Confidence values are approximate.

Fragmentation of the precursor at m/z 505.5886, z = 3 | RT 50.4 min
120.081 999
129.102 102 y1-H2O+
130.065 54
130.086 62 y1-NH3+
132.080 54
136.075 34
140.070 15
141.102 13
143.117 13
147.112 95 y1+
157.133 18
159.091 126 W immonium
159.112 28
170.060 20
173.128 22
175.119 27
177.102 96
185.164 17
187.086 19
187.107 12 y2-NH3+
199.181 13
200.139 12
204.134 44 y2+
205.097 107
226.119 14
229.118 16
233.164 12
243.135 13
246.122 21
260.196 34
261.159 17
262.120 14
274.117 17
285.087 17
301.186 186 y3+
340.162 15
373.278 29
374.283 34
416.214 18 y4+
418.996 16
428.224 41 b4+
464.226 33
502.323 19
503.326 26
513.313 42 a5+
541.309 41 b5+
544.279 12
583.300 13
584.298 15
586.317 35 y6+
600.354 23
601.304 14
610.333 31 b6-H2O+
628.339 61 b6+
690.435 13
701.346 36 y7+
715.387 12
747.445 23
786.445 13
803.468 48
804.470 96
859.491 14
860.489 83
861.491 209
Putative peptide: RPSSISWDGLDPGK
P(correct): 99%
Formula: C66H103N19O22
Mass error: -5.6 ppm
Protein's organism: Mus musculus
Observed mass: 1513.744 Da
Specificity: one end was not made by the enzyme

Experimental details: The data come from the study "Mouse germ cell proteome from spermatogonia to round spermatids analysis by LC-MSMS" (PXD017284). Organism of origin: Mus musculus. The sample: material: male germ cells; fraction: fraction 3. Digested with trypsin. For these measurements the instrument was Q Exactive HF and fragmentation was done by HCD.